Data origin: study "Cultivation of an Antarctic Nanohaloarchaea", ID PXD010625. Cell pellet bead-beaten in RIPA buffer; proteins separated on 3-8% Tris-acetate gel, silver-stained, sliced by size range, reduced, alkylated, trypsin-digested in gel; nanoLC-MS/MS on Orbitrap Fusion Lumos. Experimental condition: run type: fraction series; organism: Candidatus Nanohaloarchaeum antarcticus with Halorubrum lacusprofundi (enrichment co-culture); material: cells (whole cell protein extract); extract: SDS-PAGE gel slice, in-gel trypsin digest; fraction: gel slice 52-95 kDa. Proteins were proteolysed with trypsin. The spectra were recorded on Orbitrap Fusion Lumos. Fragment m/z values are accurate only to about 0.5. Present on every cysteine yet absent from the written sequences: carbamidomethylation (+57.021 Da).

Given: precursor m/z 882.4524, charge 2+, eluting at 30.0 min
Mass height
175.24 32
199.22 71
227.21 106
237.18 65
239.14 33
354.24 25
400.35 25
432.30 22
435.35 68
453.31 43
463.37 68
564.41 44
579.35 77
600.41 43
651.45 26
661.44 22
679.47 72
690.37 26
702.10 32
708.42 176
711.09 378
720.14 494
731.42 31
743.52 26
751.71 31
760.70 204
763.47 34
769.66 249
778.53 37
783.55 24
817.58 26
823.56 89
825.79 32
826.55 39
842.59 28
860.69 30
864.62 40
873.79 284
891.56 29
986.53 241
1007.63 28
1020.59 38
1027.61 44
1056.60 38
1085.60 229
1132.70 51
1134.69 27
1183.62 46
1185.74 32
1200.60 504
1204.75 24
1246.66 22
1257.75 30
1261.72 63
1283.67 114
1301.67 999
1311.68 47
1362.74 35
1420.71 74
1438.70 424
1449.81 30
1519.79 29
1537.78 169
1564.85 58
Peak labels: 175.24 y1, 432.30 y3, 579.35 y4, 708.42 y5, 823.56 y6, 986.53 y7, 1085.60 y8, 1200.60 y9, 1301.67 y10, 1438.70 y11, 720.14 y11(2+), 1537.78 y12, 769.66 y12(2+), 227.21 b2, 463.37 b4, 564.41 b5, 679.47 b6, 778.53 b7, 1056.60 b9, 1185.74 b10, 690.37 y5-H2O, 1183.62 y9-NH3, 1283.67 y10-H2O, 1420.71 y11-H2O, 711.09 y11-H2O(2+), 1519.79 y12-H2O, 760.70 y12-H2O(2+), 661.44 b6-H2O, 199.22 a2, 435.35 a4, 873.79 precursor-H2O(2+)
Top hit: LIVHTDVYDEFKER, 99%
Modified residues: none | Monoisotopic mass: 1762.8890 Da | Observed mass: 1762.890 Da | Stretches of unproven order: K12-E13